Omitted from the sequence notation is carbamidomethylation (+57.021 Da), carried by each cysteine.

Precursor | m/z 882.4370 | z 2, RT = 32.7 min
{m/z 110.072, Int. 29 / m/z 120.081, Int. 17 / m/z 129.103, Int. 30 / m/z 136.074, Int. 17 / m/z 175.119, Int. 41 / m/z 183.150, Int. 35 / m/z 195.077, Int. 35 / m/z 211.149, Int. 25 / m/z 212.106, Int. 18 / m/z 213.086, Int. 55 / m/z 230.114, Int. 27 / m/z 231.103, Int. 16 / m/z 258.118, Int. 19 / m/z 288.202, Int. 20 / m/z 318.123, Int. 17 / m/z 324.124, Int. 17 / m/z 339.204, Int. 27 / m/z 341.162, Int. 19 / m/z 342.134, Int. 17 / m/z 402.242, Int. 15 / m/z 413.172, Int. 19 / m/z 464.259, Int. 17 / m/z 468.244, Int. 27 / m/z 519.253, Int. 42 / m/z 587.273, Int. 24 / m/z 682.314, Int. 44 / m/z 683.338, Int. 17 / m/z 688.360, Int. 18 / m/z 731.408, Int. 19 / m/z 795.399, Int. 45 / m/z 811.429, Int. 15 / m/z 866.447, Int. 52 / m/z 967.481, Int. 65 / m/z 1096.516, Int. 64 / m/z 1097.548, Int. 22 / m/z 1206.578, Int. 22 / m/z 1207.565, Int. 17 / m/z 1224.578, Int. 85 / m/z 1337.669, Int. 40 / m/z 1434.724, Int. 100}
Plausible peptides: {"ETVPLQETALYTQDR": "fairly confident, 90%"}
Modified residues: none
Calculated monoisotopic mass: 1762.8737 Da
Share of listed intensity explained: 62%
Bonds covered: 10 of 14
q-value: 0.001
Organism: Oryctolagus cuniculus
Measured neutral mass: 1762.859 Da
Order not shown by the fragments: E1-V3, T12-D14
Peak annotations:
{m/z 110.072, Int. 29 = ? / m/z 120.081, Int. 17 = ? / m/z 129.103, Int. 30 = ? / m/z 136.074, Int. 17 = imm(Y) / m/z 175.119, Int. 41 = y1 / m/z 183.150, Int. 35 = ? / m/z 195.077, Int. 35 = ? / m/z 211.149, Int. 25 = ? / m/z 212.106, Int. 18 = ? / m/z 213.086, Int. 55 = b2-H2O / m/z 230.114, Int. 27 = TQ internal / m/z 231.103, Int. 16 = ? / m/z 258.118, Int. 19 = ? / m/z 288.202, Int. 20 = ? / m/z 318.123, Int. 17 = ? / m/z 324.124, Int. 17 = ? / m/z 339.204, Int. 27 = PLQ internal / m/z 341.162, Int. 19 = ? / m/z 342.134, Int. 17 = ? / m/z 402.242, Int. 15 = ? / m/z 413.172, Int. 19 = ? / m/z 464.259, Int. 17 = ? / m/z 468.244, Int. 27 = PLQE internal / m/z 519.253, Int. 42 = y4 / m/z 587.273, Int. 24 = ? / m/z 682.314, Int. 44 = y5 / m/z 683.338, Int. 17 = ? / m/z 688.360, Int. 18 = ? / m/z 731.408, Int. 19 = ? / m/z 795.399, Int. 45 = y6 / m/z 811.429, Int. 15 = ? / m/z 866.447, Int. 52 = y7 / m/z 967.481, Int. 65 = y8 / m/z 1096.516, Int. 64 = y9 / m/z 1097.548, Int. 22 = ? / m/z 1206.578, Int. 22 = y10-H2O / m/z 1207.565, Int. 17 = y10-NH3 / m/z 1224.578, Int. 85 = y10 / m/z 1337.669, Int. 40 = y11 / m/z 1434.724, Int. 100 = y12}

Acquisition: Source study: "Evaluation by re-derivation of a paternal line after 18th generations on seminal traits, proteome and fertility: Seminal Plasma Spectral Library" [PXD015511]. This one is from Oryctolagus cuniculus. Sample conditions: strain: paternal line R; material: seminal plasma; extract: 1D SDS-PAGE gel slices, in-gel trypsin digest. Protein digestion was performed with trypsin. Instrument for these spectra: TripleTOF 5600.